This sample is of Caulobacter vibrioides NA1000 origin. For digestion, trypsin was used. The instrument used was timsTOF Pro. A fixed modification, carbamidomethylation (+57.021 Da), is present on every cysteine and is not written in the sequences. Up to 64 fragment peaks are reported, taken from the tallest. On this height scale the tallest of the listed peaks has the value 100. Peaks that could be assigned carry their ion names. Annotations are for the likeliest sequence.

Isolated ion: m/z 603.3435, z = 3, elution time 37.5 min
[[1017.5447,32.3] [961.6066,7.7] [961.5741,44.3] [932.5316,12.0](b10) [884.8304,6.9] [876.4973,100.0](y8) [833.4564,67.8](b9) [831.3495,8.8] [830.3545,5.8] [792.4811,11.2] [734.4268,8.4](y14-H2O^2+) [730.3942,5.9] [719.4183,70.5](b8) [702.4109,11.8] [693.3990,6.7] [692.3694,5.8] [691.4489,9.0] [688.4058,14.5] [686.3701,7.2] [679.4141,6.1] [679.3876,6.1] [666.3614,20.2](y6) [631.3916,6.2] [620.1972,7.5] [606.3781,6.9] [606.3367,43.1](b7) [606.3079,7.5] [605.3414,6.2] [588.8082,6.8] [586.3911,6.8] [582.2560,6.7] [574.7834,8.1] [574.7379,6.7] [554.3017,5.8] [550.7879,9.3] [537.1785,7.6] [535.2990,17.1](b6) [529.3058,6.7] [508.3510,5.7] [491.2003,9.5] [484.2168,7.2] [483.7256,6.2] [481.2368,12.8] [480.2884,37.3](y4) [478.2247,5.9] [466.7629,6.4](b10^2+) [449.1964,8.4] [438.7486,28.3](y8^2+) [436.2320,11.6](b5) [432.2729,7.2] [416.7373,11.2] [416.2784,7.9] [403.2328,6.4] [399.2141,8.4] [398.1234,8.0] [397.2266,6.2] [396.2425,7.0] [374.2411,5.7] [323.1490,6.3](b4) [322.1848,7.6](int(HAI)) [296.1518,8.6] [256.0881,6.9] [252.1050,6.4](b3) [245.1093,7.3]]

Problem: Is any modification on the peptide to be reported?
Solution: No, there is none to report.

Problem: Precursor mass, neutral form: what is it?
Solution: It is 1807.009 Da, since (m/z − 1.00728) × 3 gives that value.

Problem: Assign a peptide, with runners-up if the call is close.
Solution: GGHAIVALNVPLADPVHK (prob. 0.99)

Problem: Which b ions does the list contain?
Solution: b3, b4, b5, b6, b7, b8, b9 and b10.

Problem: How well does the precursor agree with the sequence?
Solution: From the calculated m/z, 603.3441, an error of -1.0 ppm follows.

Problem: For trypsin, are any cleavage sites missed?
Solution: No, none.